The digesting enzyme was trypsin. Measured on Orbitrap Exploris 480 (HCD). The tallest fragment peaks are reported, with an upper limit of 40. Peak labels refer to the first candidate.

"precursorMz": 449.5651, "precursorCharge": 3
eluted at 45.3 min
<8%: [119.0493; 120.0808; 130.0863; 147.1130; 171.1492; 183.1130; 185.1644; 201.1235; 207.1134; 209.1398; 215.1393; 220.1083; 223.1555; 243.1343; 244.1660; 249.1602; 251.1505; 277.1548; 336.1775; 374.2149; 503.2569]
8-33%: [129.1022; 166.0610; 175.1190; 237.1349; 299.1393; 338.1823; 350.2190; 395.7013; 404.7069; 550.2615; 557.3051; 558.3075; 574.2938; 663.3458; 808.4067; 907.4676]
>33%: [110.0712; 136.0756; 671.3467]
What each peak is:
175.1190	y1
374.2149	y3
503.2569	y4
574.2938	y5
671.3467	y6
336.1775	y6++
808.4067	y7
404.7069	y7++
907.4676	y8
395.7013	y7-H2O++
299.1393	a2
209.1398	int(VH-CO)
237.1349	int(VH)
249.1602	int(YI-CO)
277.1548	int(YI)
350.2190	int(IVH)
110.0712	imm H
136.0756	imm Y
Sequence: YYIVHPAEAQR (prob. 0.98)
Modifications: none; Calculated mass: 1345.6779 Da; Error: -3.3 ppm; Matched intensity: 69%; Bonds covered: 7 of 10; Precursor neutral mass: 1345.673 Da; Order not shown by the fragments: Y1-I3, A9-Q10